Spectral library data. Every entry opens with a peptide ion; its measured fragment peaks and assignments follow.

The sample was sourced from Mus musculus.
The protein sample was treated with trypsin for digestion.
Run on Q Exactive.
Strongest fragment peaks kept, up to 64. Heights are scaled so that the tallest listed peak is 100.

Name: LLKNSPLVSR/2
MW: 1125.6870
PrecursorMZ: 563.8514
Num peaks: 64
84.081 4 imm. K-NH3
86.097 5 imm. L/I
110.071 4
120.081 2
129.102 17
130.086 4
171.077 2
175.119 6 y1
177.102 3
185.092 3
199.181 5 a2
203.103 2
226.119 2
230.150 3
242.148 5
254.137 6
266.162 2
272.146 6
280.097 2
290.161 4
299.154 3
325.225 2
339.240 3
357.141 2
361.234 2
372.193 4
379.245 3
442.256 5 y8-NH3^2+
450.768 11 y8^2+
456.296 2 y4-H2O
485.237 3
495.243 4
513.228 2
540.328 2
545.267 5
553.352 9 y5-H2O
553.830 17
571.358 27 y5
595.369 9
596.370 20
602.289 20
606.280 15
612.395 12
646.327 7
658.388 35 y6
683.350 2
685.836 3
707.333 12
711.337 3
726.363 3
729.366 3
743.379 56
746.349 4
754.412 8
764.352 37
772.432 100 y7
795.109 3
835.391 27
843.417 3
883.501 5 y8-NH3
900.528 35 y8
904.406 4
922.421 37
971.501 4
Confidence: almost certain

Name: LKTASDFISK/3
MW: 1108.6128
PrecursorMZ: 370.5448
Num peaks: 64
84.081 21 imm. K-NH3
86.096 41 imm. L/I
120.081 41 imm. F
129.102 55 y1-H2O
130.086 10 y1-NH3
136.076 14
143.118 17
147.113 20 y1
169.134 7
185.165 12
186.124 10
199.108 6
216.134 17 y2-H2O
217.131 10
233.165 12
234.145 82 y2
235.108 10
241.130 14
242.187 10 b2
249.160 10
258.156 32
263.103 6
268.978 7
285.010 69
306.160 5
329.181 8
343.243 16
347.229 56 y3
355.070 75
357.140 7
375.151 11 internal-TASD
385.245 6
390.696 6
434.256 9
454.745 8
476.214 8
483.252 28
485.233 14
494.296 33 y4
503.244 27
531.246 7
538.245 8
540.262 11
548.775 32
550.273 10
565.293 17
598.318 12 b6-H2O
604.306 6
605.308 13
609.325 23 y5
616.330 39 b6
652.289 25
666.342 33
668.338 9
696.354 14 y6
718.410 35
762.372 6
763.368 19
767.384 15
780.385 100
837.399 12
841.839 6
868.435 14 y8
965.491 13
Confidence: almost certain